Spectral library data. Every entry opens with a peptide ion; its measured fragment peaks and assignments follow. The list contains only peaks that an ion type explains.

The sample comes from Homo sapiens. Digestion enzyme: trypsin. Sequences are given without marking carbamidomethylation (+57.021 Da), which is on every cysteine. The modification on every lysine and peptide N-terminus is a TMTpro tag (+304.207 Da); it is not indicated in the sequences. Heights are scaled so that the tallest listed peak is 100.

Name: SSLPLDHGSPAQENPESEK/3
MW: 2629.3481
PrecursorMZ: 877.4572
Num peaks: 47
110.072 100 imm H
195.088 15 internal HG
225.098 8 internal DH-CO
227.103 10 internal PE
253.093 7 internal DH
258.108 6 internal QE
282.120 7 internal HGS
297.156 18 internal PAQ
305.214 22 intact tag
310.114 6 internal DHG
326.171 16 internal PLD
372.151 6 internal QEN
392.246 21 b(1)+
426.198 11 internal PAQE
451.320 53 y(1)+
461.267 7 b(2)-H2O+
463.229 6 internal PLDH
479.279 43 b(2)+
540.241 13 internal PAQEN
564.368 28 a(3)+
574.350 10 b(3)-H2O+
580.363 20 y(2)+
592.362 90 b(3)+
607.284 9 internal PLDHGS
667.395 53 y(3)+
739.377 6 b(12)-NH3++
774.504 6 a(5)+
796.437 11 y(4)+
802.499 20 b(5)+
869.437 8 b(14)++
875.479 8 y(5)-H2O+
893.490 91 y(5)+
917.526 79 b(6)+
1007.531 19 y(6)+
1026.589 17 a(7)+
1054.585 33 b(7)+
1083.608 7 a(8)+
1111.607 53 b(8)+
1136.578 9 y(7)+
1170.645 25 a(9)+
1180.628 35 b(9)-H2O+
1198.639 62 b(9)+
1295.689 7 b(10)+
1366.734 14 b(11)+
1432.726 13 y(10)+
1466.790 8 a(12)+
1494.792 10 b(12)+
Assignment confidence: 99%

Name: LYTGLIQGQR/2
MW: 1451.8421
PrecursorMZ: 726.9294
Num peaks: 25
101.071 10 imm Q
112.087 9 imm R-NH3
136.075 9 imm Y
158.093 17 y(1)-NH3+
175.119 58 y(1)+
272.160 9 internal TGL
286.149 5 y(2)-NH3+
303.178 9 y(2)+
305.215 62 intact tag
343.171 5 y(3)-NH3+
360.199 15 y(3)+
390.304 59 a(1)+
418.299 100 b(1)+
471.231 20 y(4)-NH3+
488.258 18 y(4)+
581.362 17 b(2)+
601.340 8 y(5)+
682.409 8 b(3)+
739.431 33 b(4)+
771.446 12 y(7)+
824.523 15 a(5)+
852.516 40 b(5)+
872.492 22 y(8)+
965.606 14 b(6)+
1035.557 52 y(9)+
Assignment confidence: 99%

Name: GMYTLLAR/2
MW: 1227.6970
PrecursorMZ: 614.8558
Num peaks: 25
112.087 10 imm R-NH3
136.076 12 imm Y
158.092 18 y(1)-NH3+
175.119 100 y(1)+
229.130 14 y(2)-NH3+
246.156 10 y(2)+
305.214 7 intact tag
342.214 7 y(3)-NH3+
359.241 9 y(3)+
362.236 10 b(1)+
396.159 4 internal MYT
472.326 12 y(4)+
493.276 17 b(2)+
573.372 6 y(5)+
628.344 2 a(3)+
656.340 23 b(3)+
729.393 5 a(4)+
736.435 6 y(6)+
739.378 20 b(4)-H2O+
757.388 53 b(4)+
842.478 6 a(5)+
852.460 8 b(5)-H2O+
867.477 6 y(7)+
870.471 26 b(5)+
983.554 6 b(6)+
Assignment confidence: 99%

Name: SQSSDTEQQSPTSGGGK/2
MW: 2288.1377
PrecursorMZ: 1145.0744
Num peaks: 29
305.214 38 intact tag
364.251 5 a(1)+
392.246 41 b(1)+
451.321 33 y(1)+
492.309 11 a(2)+
502.294 5 b(2)-H2O+
508.342 41 y(2)+
520.305 39 b(2)+
565.363 28 y(3)+
607.339 23 b(3)+
622.385 40 y(4)+
694.369 15 b(4)+
709.417 39 y(5)+
791.389 6 b(5)-H2O+
809.396 62 b(5)+
810.467 9 y(6)+
889.504 5 y(7)-H2O+
907.516 100 y(7)+
910.441 12 b(6)+
976.539 6 y(8)-H2O+
994.549 48 y(8)+
1039.495 23 b(7)+
1122.608 4 y(9)+
1167.556 25 b(8)+
1233.642 5 y(10)-NH3+
1295.608 16 b(9)+
1362.691 4 y(11)-NH3+
1382.630 15 b(10)+
1480.751 5 y(12)+
Assignment confidence: 99%

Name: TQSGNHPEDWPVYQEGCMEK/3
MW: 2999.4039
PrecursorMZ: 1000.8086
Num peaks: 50
110.072 54 imm H
136.076 13 imm Y
159.092 5 imm W
169.134 15 internal PV-CO
197.129 14 internal PV
199.108 6 internal PE-CO
227.103 12 internal PE
235.119 7 internal HP
292.129 8 internal YQ
305.215 13 intact tag
342.130 51 internal PED
360.192 7 internal PVY
383.209 5 internal WPV
406.262 14 b(1)+
451.320 45 y(1)+
479.188 4 internal HPED
488.251 6 internal PVYQ
528.209 11 internal PEDW
534.321 13 b(2)+
562.352 5 y(2)-H2O+
580.362 24 y(2)+
617.293 4 internal PVYQE
621.353 9 b(3)+
625.261 6 internal PEDWP
626.797 4 b(9)-H2O++
678.374 11 b(4)+
711.403 20 y(3)+
764.423 9 a(5)+
792.417 69 b(5)+
871.435 9 y(4)+
901.481 53 a(6)+
911.466 8 b(6)-H2O+
928.456 29 y(5)+
929.475 95 b(6)+
1026.531 4 b(7)+
1039.488 5 y(6)-H2O+
1057.498 18 y(6)+
1127.577 11 a(8)+
1155.572 21 b(8)+
1168.531 8 y(7)-NH3+
1185.556 8 y(7)+
1253.576 16 b(9)-NH3+
1270.599 100 b(9)+
1348.621 10 y(8)+
1428.683 31 a(10)+
1456.679 25 b(10)+
1544.740 7 y(10)+
1553.730 11 b(11)+
1624.807 5 a(12)+
1652.797 7 b(12)+
Assignment confidence: 99%

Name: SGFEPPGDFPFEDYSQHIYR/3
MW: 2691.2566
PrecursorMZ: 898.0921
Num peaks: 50
102.055 8 imm E
110.072 13 imm H
120.081 57 imm F
136.076 6 imm Y
155.081 2 internal PG
158.092 2 y(1)-NH3+
175.119 15 y(1)+
195.113 2 internal PP
209.092 2 internal EP-H2O
217.134 27 internal FP-CO
223.155 3 internal HI-CO
227.103 2 internal EP
245.128 16 internal FP
251.103 2 internal YS
251.150 4 internal HI
270.108 30 internal PGD
277.118 2 internal FE
305.215 5 intact tag
321.156 3 y(2)-NH3+
338.182 14 y(2)+
353.157 2 internal SQH
367.161 64 internal PPGD
374.171 6 internal FEP
392.145 3 internal FED
392.246 11 b(1)+
417.177 5 internal PGDF
431.258 2 b(2)-H2O+
449.268 19 b(2)+
451.266 8 y(3)+
489.198 8 internal PFED
514.230 9 internal PPGDF
568.341 17 a(3)+
571.298 3 y(4)-NH3+
588.325 12 y(4)+
596.336 42 b(3)+
697.384 22 a(4)+
707.369 3 b(4)-H2O+
716.384 5 y(5)+
725.379 100 b(4)+
803.416 13 y(6)+
822.432 7 b(5)+
966.479 21 y(7)+
1073.523 2 b(8)-H2O+
1081.505 14 y(8)+
1091.533 12 b(8)+
1192.532 3 y(9)-H2O+
1210.545 11 y(9)+
1238.601 3 b(9)+
1357.616 10 y(10)+
1454.670 17 y(11)+
Assignment confidence: 99%